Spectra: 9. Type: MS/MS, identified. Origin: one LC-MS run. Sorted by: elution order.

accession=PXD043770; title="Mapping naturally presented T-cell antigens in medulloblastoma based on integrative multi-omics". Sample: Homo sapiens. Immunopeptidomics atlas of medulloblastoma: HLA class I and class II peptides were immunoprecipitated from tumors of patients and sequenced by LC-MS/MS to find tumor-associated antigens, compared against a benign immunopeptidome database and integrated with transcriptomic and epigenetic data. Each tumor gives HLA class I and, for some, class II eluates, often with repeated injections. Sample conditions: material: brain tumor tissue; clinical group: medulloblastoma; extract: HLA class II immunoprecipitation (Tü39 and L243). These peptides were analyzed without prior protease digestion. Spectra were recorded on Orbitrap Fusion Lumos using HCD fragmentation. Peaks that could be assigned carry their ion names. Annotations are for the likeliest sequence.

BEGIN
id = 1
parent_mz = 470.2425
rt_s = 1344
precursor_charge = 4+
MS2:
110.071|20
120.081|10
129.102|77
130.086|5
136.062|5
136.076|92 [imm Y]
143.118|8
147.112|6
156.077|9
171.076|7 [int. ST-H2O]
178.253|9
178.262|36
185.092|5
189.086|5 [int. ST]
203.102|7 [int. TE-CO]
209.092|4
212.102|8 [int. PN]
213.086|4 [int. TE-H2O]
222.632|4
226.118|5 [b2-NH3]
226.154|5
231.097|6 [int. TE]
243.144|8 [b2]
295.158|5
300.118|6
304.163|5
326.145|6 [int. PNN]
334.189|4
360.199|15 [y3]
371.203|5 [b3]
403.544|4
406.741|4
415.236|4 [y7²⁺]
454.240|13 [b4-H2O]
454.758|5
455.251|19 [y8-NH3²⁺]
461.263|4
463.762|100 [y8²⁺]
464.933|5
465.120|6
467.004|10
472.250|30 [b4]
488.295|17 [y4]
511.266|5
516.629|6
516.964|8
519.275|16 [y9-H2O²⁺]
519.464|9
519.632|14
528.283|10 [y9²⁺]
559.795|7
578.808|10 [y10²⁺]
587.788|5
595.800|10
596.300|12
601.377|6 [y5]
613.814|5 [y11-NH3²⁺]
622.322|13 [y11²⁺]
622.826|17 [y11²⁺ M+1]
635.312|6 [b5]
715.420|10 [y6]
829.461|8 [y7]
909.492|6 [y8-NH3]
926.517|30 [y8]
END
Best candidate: NKQTYSTEPNNLKARN
ID confidence: 0.99

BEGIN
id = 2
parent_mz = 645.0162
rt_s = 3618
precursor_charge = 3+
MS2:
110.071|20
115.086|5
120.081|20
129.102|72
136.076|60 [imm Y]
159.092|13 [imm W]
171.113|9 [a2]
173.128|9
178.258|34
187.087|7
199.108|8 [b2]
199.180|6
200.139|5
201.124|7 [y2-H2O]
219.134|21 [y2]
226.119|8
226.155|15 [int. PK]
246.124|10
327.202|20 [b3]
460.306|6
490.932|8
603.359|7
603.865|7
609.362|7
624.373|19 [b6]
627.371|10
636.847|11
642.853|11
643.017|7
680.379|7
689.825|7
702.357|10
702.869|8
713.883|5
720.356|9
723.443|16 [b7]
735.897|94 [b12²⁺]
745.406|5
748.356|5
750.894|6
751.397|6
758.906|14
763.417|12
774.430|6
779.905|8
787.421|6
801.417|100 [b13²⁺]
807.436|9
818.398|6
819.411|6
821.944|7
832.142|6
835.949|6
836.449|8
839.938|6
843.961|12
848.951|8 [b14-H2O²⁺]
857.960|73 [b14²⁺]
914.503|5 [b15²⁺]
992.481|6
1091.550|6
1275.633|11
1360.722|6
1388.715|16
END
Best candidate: TPKPTVVWYRNQMLIS
ID confidence: 0.99

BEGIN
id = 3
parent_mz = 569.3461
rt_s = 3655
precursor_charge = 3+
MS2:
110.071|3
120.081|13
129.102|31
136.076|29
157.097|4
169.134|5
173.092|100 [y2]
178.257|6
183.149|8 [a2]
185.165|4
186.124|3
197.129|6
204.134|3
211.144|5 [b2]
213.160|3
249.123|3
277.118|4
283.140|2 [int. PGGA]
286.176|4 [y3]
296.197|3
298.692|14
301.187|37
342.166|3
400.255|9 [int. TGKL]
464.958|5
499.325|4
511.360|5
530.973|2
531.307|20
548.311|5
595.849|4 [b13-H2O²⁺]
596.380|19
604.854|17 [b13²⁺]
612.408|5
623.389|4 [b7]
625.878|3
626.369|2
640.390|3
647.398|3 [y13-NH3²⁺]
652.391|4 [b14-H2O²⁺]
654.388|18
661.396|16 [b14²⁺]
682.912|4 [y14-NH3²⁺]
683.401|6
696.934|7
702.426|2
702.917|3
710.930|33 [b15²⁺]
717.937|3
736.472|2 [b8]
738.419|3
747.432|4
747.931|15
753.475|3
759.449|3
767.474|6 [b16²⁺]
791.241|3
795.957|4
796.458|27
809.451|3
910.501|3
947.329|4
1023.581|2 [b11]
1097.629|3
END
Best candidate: IPGGAKVIDATGKLVIPG
ID confidence: 0.90

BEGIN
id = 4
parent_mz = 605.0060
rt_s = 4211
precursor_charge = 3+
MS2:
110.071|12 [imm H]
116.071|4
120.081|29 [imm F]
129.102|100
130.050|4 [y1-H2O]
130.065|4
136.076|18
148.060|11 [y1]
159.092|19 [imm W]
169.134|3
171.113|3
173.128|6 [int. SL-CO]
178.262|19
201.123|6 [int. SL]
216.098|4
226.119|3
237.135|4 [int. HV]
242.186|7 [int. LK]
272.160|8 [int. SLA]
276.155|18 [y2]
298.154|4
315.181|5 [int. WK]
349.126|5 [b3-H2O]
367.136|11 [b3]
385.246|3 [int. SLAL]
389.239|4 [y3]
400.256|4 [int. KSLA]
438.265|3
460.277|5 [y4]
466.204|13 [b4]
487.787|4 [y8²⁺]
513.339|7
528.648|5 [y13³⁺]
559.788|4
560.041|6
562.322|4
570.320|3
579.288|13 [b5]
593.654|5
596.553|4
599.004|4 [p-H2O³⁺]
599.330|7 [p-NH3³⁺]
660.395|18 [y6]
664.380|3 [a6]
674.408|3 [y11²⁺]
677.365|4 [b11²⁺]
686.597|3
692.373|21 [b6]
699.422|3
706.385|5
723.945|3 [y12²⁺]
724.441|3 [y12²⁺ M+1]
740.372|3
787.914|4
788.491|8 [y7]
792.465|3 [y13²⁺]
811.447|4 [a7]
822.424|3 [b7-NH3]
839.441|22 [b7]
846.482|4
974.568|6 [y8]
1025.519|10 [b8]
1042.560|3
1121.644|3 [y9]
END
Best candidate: NDHVLLFWKSLALKE
ID confidence: 0.99

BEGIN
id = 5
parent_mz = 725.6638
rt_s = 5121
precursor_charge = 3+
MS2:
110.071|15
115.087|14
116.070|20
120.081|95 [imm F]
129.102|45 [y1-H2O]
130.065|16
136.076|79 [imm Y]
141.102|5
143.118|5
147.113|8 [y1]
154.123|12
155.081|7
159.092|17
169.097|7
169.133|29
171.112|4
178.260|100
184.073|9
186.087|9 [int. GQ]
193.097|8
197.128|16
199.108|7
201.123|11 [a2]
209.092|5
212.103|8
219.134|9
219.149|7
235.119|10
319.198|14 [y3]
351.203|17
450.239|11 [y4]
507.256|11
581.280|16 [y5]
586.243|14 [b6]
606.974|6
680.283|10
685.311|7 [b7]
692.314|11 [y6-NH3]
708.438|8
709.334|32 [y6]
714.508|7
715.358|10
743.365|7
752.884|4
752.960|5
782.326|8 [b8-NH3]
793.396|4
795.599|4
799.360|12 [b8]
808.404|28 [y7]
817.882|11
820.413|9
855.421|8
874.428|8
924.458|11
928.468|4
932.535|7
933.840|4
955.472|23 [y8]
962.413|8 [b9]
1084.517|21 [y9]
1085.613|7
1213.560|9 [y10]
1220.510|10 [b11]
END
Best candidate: IDGDGQVNYEEFVQMMTAK
ID confidence: 0.99

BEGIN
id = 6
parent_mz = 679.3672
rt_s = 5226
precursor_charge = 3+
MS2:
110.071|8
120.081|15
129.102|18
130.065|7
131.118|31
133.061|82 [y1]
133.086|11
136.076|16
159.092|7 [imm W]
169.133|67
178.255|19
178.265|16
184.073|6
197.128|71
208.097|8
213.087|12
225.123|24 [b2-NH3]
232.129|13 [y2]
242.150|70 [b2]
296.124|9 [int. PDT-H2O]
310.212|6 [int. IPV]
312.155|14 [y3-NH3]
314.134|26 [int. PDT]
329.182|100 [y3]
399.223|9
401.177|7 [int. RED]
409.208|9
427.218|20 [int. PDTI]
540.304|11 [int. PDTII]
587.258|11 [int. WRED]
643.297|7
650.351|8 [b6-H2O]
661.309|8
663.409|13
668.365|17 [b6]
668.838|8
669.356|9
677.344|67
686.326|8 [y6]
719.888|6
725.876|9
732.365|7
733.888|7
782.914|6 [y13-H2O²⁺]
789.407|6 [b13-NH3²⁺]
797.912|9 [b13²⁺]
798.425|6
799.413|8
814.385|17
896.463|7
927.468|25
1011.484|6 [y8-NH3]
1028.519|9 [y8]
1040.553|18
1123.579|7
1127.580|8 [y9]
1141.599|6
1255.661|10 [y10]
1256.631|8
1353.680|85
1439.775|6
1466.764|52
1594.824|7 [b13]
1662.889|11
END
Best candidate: IQPDTIIQVWREDIPVN
ID confidence: 0.99

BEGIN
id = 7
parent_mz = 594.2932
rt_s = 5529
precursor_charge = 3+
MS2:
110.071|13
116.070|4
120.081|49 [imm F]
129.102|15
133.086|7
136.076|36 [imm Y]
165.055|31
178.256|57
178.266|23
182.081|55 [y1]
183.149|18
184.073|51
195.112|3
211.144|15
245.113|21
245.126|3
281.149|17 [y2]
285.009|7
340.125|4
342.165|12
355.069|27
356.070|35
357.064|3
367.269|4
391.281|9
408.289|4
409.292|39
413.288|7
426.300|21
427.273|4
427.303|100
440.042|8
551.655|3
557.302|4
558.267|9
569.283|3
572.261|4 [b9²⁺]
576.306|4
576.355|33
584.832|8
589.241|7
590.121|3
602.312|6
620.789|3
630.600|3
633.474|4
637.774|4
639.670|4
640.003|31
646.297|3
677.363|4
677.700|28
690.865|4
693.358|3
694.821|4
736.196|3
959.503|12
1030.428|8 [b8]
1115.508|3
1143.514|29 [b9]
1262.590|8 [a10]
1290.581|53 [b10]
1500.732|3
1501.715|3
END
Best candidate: MDSEFRYTLFPIVY
ID confidence: 0.90

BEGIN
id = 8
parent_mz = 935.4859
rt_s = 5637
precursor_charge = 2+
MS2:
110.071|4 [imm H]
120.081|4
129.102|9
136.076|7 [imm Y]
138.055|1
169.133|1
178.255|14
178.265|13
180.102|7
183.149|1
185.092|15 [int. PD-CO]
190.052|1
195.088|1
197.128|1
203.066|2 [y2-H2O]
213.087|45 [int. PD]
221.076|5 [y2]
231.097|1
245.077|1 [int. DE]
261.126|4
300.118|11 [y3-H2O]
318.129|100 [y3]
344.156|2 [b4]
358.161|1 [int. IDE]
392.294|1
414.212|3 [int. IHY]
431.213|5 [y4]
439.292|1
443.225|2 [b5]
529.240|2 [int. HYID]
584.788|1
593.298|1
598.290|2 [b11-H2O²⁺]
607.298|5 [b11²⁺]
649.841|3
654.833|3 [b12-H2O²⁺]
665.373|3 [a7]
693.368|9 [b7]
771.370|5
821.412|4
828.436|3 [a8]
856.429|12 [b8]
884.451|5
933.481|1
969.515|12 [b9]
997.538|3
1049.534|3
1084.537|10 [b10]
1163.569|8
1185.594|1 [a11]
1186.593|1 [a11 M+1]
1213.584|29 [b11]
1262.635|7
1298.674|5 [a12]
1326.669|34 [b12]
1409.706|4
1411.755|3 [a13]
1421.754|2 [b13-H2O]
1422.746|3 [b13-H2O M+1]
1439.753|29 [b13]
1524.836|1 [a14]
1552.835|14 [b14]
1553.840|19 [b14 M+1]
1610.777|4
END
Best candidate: ATNGVIHYIDELLIPDS
ID confidence: 0.99

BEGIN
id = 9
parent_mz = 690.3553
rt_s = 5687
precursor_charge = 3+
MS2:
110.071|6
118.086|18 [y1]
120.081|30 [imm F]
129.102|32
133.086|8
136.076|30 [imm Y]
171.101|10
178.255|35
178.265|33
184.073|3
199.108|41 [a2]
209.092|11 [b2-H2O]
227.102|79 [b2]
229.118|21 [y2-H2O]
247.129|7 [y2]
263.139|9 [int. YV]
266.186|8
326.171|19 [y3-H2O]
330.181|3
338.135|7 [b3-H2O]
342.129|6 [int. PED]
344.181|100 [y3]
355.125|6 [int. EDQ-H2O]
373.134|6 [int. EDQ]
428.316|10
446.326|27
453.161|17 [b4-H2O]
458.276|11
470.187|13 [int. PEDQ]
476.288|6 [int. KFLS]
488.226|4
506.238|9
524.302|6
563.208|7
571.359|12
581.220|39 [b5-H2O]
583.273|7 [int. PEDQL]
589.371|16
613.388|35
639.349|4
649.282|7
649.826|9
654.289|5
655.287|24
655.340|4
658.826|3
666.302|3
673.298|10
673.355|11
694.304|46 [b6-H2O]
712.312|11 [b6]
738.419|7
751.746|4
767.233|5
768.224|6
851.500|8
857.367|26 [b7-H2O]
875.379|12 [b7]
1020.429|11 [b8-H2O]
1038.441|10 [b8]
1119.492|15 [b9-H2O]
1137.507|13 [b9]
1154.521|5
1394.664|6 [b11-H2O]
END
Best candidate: EPEDQLYYVKFLSLPEV
ID confidence: 0.99